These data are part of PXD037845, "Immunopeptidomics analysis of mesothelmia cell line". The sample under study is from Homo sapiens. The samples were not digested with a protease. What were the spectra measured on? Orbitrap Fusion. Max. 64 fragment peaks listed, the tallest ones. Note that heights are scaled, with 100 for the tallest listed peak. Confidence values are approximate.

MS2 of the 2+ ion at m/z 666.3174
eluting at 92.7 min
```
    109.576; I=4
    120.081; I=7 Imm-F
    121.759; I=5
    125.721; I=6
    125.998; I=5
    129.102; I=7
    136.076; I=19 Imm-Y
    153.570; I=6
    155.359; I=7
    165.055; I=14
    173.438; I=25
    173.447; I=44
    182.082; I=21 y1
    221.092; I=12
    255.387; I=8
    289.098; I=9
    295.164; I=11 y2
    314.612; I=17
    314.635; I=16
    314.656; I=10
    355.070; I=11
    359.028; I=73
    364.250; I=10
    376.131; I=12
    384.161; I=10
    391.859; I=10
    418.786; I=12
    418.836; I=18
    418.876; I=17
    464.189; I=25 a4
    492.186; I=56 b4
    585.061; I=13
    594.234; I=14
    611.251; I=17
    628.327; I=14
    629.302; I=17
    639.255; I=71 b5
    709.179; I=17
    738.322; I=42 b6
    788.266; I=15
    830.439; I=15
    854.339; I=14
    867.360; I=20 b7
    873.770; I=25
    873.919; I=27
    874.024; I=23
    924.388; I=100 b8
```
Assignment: [Gln->pyro-Glu]-QENHFVEGLLY, probability 99%
Formula: C62H86N14O19
Theoretical neutral mass: 1330.6194 Da
Error: +0.7 ppm
Matched intensity: 39%
Backbone bonds with an ion: 7 of 10
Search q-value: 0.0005
Precursor neutral mass: 1330.620 Da
Order not fixed by the main ion series: Q1-H4